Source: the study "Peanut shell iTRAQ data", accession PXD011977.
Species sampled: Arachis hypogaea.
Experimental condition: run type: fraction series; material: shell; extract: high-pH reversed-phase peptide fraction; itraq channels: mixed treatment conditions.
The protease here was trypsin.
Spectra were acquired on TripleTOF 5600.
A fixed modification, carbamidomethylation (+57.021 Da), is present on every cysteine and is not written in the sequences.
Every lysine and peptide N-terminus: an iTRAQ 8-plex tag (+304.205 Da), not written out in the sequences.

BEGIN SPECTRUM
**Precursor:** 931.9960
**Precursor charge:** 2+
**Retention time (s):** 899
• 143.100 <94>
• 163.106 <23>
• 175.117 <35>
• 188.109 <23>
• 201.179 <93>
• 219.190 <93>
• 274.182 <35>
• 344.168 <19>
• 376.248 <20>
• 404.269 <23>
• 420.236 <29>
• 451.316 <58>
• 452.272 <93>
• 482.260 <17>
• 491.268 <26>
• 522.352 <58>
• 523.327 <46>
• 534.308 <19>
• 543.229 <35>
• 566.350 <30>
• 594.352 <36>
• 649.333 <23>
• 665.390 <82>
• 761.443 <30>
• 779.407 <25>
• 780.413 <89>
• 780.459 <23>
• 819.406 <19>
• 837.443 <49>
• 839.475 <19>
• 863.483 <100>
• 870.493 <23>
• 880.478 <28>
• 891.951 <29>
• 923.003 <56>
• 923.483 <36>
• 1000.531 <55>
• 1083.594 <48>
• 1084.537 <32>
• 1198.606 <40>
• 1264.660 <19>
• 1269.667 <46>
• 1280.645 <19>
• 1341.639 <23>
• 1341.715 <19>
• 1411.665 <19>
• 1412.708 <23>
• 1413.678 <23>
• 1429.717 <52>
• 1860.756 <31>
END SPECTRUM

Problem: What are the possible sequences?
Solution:
  FAAAN(+0.98)GYPEDAK (0.98)

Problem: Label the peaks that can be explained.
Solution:
y1	451.316
y2	522.352
b2	523.327
a3	566.350
b3	594.352
b4	665.390
b5	780.413
b6	837.443
y5	863.483
p-H2O++	923.003
p-NH3++	923.483
y8	1198.606
b10	1341.639

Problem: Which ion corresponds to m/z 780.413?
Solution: Peak at m/z 780.413, assigned b5: the first 5 residues (FAAAN), charge 1+.

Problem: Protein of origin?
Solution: Uncharacterized protein (Ahy_A05g021782, A0A445CYB3), residues 47 to 58; number of other genes with the same peptide: 1.

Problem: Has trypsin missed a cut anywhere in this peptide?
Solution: The peptide contains none.

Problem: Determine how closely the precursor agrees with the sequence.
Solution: Error in ppm: +5.5 (calculated m/z 931.9909).